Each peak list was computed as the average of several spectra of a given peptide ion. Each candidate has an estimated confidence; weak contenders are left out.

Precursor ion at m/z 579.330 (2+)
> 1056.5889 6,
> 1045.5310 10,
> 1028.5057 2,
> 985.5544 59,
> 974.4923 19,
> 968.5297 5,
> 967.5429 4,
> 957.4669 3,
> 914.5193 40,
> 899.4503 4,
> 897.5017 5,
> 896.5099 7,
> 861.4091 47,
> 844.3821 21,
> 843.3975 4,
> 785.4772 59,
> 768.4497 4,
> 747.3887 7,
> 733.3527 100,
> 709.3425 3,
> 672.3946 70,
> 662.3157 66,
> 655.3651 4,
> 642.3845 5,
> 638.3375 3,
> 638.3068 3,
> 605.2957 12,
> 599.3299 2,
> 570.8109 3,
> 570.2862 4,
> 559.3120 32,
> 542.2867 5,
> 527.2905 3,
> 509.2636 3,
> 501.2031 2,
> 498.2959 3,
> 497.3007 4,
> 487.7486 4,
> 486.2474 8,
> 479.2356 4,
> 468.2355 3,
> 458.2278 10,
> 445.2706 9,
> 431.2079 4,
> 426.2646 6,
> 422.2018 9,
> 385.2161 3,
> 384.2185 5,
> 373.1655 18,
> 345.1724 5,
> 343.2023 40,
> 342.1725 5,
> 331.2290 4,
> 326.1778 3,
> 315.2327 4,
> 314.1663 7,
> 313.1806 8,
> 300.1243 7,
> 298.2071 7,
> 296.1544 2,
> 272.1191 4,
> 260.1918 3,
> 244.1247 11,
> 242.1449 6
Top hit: TAAEILNNALK
Conf.: almost certain
Other candidates: none
PTMs: none
Elemental formula: C50H88N14O17
Explained intensity: 47%
Cleavages seen: 9 of 10
Interpreted peaks: 244.12 b3; 260.19 y2; 272.12 AAE internal; 296.15 AEI-H2O internal; 300.12 NNA internal; 314.17 AEI internal; 331.23 y3; 342.17 LNN internal; 345.17 a4; 373.17 b4; 445.27 y4; 468.24 b5-H2O; 486.25 b5; 542.29 y5-NH3; 559.31 y5; 570.81 parent-NH3^2; 599.33 b6; 655.37 y6-NH3; 672.39 y6; 768.45 y7-NH3; 785.48 y7; 896.51 y8-H2O; 897.50 y8-H2O M+1; 914.52 y8; 967.54 y9-H2O; 968.53 y9-NH3; 985.55 y9; 1056.59 y10

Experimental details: This one is from Zea mays. The data were collected using CID fragmentation.